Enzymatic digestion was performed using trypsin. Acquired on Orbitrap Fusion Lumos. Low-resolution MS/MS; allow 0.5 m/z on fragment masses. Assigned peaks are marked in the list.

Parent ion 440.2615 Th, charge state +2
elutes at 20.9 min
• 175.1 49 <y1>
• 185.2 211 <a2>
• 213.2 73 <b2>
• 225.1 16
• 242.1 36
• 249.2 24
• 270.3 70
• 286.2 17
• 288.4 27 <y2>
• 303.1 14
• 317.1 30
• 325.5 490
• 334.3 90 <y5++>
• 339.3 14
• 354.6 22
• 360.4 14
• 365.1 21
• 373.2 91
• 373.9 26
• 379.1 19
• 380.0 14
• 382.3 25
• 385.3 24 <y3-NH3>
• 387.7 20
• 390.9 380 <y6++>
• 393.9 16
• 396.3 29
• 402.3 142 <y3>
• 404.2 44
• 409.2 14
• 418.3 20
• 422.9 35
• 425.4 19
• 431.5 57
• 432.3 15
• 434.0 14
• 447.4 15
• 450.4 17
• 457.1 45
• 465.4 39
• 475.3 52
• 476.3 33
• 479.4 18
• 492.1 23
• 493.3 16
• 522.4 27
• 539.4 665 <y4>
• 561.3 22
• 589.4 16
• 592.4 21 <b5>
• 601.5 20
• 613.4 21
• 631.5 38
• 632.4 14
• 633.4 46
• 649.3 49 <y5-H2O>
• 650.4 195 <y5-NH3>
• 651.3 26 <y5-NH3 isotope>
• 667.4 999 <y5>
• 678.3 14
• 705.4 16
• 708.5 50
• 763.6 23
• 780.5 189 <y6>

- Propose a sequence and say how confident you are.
  VLQHNLR
ID confidence: confident, 99%
Runners-up: none found

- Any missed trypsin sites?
  No missed cleavages.